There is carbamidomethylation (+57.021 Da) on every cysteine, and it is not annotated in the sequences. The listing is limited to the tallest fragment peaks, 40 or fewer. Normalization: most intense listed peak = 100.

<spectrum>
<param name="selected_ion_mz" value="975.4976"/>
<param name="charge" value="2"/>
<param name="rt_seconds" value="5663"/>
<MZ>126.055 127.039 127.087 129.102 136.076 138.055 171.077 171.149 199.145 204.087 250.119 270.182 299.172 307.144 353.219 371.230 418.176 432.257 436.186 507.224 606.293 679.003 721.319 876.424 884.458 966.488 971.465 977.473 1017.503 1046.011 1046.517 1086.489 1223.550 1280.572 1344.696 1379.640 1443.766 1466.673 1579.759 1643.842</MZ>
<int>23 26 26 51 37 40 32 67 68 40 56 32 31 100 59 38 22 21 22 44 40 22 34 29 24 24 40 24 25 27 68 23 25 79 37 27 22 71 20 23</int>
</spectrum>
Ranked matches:
  VVATISVGHDHIDVAECK (prob. 0.99)
Formula: C83H136N24O28S
Theoretical neutral mass: 1948.9677 Da
Cleavages seen: 14 of 17
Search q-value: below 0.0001
Taxon: Bombyx mori
Order not shown by the fragments: H11-I12, C17-K18
Peaks accounted for: 129.10 (y1-H2O+), 171.15 (a2+), 199.15 (b2+), 270.18 (b3+), 307.14 (y2+), 353.22 (b4-H2O+), 371.23 (b4+), 418.18 (y3-H2O+), 436.19 (y3+), 507.22 (y4+), 606.29 (y5+), 721.32 (y6+), 876.42 (y16++), 966.49 (parent-H2O++), 971.47 (y8+), 1086.49 (y9+), 1223.55 (y10+), 1280.57 (y11+), 1344.70 (b13+), 1379.64 (y12+), 1443.77 (b14+), 1466.67 (y13+), 1579.76 (y14+), 1643.84 (b16+)

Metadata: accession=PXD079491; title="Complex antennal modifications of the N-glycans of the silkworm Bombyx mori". Taxonomy: Bombyx mori. Conditions of this sample: extract: HILIC glycopeptide enrichment, trypsin in-solution digest. Digestion was done with trypsin. Instrument: Q Exactive HF; fragmentation: HCD.